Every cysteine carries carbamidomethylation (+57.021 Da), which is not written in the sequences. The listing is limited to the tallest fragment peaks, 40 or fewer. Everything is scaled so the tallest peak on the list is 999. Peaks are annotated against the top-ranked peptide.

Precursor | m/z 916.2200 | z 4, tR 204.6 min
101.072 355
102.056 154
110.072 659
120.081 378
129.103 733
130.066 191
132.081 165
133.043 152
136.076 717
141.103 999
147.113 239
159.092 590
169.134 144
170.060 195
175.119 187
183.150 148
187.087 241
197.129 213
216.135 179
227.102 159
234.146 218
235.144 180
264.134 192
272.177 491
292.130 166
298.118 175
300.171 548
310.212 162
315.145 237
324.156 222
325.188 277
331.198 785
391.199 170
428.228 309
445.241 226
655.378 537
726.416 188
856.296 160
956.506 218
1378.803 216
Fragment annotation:
| m/z | ion |
|---|---|
| 101.07 | imm Q |
| 102.06 | imm E |
| 110.07 | imm H |
| 120.08 | imm F |
| 129.10 | y1-H2O |
| 136.08 | imm Y |
| 147.11 | y1 |
| 159.09 | imm W |
| 169.13 | int(PV-CO) |
| 197.13 | int(PV) |
| 216.14 | y2-H2O |
| 234.15 | y2 |
| 264.13 | int(QY-CO) |
| 272.18 | a2 |
| 292.13 | int(QY) |
| 300.17 | b2 |
| 310.21 | int(PVL) |
| 315.15 | int(WQ) |
| 325.19 | int(PLN) |
| 331.20 | y3 |
| 391.20 | int(QYV) |
| 428.23 | b3 |
| 445.24 | y4 |
| 655.38 | y6 |
| 726.42 | y7 |
| 956.51 | y9 |
| 1378.80 | y13 |
Sequence: IWQYVYSKDQLQTFSEEHPVLLTEAPLNPSK isolated at M+1 (very likely, 85%)
PTMs: none
Monoisotopic mass: 3659.8512 Da
Order not shown by the fragments: I1-W2, Y4-H18, P19-L22, T23-E24, P26-L27

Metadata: Biological source: Homo sapiens. Conditions of this sample: material: peripheral blood mononuclear cells; treatment: inflammatory stimulation; extract: cytoplasmic protein fraction; method: Q Exactive, shotgun LC-MS/MS. The sample was digested using trypsin. Fragmentation = HCD.